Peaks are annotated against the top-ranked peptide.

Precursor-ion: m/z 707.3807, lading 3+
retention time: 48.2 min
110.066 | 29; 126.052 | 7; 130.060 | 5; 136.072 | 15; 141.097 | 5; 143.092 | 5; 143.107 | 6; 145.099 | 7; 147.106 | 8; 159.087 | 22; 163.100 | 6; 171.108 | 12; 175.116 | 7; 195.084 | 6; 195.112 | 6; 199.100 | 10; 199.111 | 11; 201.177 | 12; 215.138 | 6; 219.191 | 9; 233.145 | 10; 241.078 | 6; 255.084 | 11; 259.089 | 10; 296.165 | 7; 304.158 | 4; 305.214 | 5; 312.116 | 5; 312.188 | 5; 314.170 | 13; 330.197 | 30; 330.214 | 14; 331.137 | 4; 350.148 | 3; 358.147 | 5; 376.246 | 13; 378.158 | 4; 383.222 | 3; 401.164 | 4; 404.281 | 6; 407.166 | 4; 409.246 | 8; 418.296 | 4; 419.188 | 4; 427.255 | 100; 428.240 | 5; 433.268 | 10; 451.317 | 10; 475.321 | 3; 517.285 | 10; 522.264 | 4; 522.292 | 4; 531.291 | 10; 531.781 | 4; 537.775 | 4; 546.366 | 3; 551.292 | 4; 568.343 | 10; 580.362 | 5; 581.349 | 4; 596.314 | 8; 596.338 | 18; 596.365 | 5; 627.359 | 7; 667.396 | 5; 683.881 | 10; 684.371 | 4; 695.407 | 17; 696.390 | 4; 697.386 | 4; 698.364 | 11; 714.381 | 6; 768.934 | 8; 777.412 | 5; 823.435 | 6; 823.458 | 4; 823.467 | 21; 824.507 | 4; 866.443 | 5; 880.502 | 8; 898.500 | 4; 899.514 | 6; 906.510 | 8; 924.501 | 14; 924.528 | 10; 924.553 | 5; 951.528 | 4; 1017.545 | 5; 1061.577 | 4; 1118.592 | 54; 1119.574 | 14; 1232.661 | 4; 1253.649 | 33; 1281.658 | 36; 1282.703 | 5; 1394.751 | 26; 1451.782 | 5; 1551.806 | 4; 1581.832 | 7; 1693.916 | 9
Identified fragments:
- y2-H2O, 215.138
- tag ion, 305.214
- y3-H2O, 312.188
- y3, 330.197
- b1, 376.246
- y4-H2O, 409.246
- y4, 427.255
- b2, 433.268
- b7-H2O²⁺, 522.292
- b7²⁺, 531.291
- b8-NH3²⁺, 551.292
- a3, 568.343
- b3, 596.338
- b4, 695.407
- b5, 823.458
- b6-H2O, 906.510
- b6, 924.501
- b7, 1061.577
- b8, 1118.592
- b9, 1281.658
- b10, 1394.751
- b12, 1693.916
Rank 1: [+304.2054]-AGYVQTHGYIWIPPTL
Confidence in the match: firm, 99%
PTMs: an iTRAQ 8-plex tag on the N-terminus | Calculated monoisotopic mass: 2119.1409 Da | Explained intensity: 40% | Backbone bonds with an ion: 12 of 15 | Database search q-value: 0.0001 | Protein match: Glucose-6-phosphate 1-dehydrogenase (Ahy_B01g051373, A0A445ALT1) | Protein's organism: Arachis hypogaea

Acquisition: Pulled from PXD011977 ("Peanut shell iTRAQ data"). The sample originates from Arachis hypogaea. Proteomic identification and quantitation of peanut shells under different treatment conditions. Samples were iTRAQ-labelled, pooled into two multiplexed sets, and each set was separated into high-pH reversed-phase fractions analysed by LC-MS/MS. The sample: run type: fraction series; material: shell; extract: high-pH reversed-phase peptide fraction; itraq channels: mixed treatment conditions. The protease here was trypsin. Which instrument? TripleTOF 5600.